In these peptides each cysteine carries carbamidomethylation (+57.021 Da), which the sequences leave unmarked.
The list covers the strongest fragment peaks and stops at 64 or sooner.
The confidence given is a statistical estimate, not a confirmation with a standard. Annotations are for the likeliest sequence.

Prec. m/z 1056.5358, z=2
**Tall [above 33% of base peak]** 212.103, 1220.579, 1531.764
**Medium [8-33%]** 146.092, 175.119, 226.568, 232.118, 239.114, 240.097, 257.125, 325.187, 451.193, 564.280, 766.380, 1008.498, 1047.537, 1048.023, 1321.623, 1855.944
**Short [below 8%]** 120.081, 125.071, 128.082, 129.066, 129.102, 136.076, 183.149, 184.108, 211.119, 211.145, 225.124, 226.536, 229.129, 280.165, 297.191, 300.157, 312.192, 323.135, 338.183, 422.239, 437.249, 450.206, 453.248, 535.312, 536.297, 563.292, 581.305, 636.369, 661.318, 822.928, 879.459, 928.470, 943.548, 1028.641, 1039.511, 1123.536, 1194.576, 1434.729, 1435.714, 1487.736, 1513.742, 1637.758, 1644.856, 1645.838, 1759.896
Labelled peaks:
- immonium Y, 136.076
- y1, 175.119
- int(LP-CO), 183.149
- int(PN-CO), 184.108
- int(LP), 211.145
- int(PN), 212.103
- a2, 229.129
- b2-H2O, 239.114
- b2-NH3, 240.097
- b2, 257.125
- int(PIT), 312.192
- int(PNL), 325.187
- y2, 338.183
- int(PNLP), 422.239
- y3, 437.249
- b4-H2O, 450.206
- b4-NH3, 451.193
- int(QPNL), 453.248
- b5-H2O, 563.292
- b5-NH3, 564.280
- b5, 581.305
- int(PNLPIT), 636.369
- y11^2, 661.318
- y6, 766.380
- y14^2, 822.928
- y7, 879.459
- y16^2, 928.470
- y8, 1008.498
- parent-H2O^2, 1047.537
- parent-NH3^2, 1048.023
- y9, 1123.536
- y10, 1220.579
- y11, 1321.623
- y12, 1434.729
- y13-H2O, 1513.742
- y13, 1531.764
- y14, 1644.856
- y16, 1855.944
Match: QQPNLPITPDEIAEEVYR (near certain, 99%)
PTMs: none | Calculated mass: 2111.0535 Da | Error: +1.7 ppm | Intensity explained: 80% | Cleavages seen: 13 of 17 | Protein: 3-keto-5-aminohexanoate cleavage protein (Ferpe_0539, H9UAY4) | Protein positions: 19-36 | Species: Fervidobacterium pennivorans | Measured neutral mass: 2111.057 Da | Residues whose order the peaks leave open: P3-N4, A13-E15

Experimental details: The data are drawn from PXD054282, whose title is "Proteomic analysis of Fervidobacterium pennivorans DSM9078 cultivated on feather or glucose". This sample is of Fervidobacterium pennivorans DSM 9078 origin. Experimental condition: strain: DSM 9078; genome: CP003260. Peptides were produced with trypsin as the protease. Measurements were performed with Orbitrap Exploris 480 as the instrument.